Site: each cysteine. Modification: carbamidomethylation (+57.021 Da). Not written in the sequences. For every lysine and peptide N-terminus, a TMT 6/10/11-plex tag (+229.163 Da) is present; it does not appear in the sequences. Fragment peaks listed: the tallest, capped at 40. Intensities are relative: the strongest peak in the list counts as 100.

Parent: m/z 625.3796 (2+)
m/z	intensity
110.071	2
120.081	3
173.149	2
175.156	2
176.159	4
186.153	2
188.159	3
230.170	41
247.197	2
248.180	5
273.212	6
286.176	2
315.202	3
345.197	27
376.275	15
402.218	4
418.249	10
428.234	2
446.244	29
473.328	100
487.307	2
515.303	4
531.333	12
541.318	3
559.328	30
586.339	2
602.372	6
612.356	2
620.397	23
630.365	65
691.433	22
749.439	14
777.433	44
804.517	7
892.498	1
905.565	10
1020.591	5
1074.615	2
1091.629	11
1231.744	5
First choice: DTIAFPK
Chance of being right: 99%
Competing matches: none found
Modified residues: only the fixed ones; Molecular formula: C53[13C]8H98N10[15N]2O15; Mass error: -3.0 ppm; Matched intensity: 87%; Cleavages seen: 6 of 6; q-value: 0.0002; Precursor neutral mass: 1248.745 Da
Assigned peaks: y1+ = 376.275 | y2+ = 473.328 | y3+ = 620.397 | y4+ = 691.433 | y5+ = 804.517 | y6+ = 905.565 | b1+ = 345.197 | b2+ = 446.244 | b3+ = 559.328 | b4+ = 630.365 | b5+ = 777.433 | b2-H2O+ = 428.234 | b3-H2O+ = 541.318 | b4-H2O+ = 612.356 | a2+ = 418.249 | a3+ = 531.333 | a4+ = 602.372 | a5+ = 749.439 | int. TIA = 286.176 | immonium F = 120.081 | intact tag = 230.170

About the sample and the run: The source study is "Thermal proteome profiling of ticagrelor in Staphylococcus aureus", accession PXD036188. Derived from Staphylococcus aureus. Experimental condition: tmt mix: ticagrelor doses and temperatures (2D thermal proteome profiling). Proteins were proteolysed with trypsin. Acquired on Q Exactive.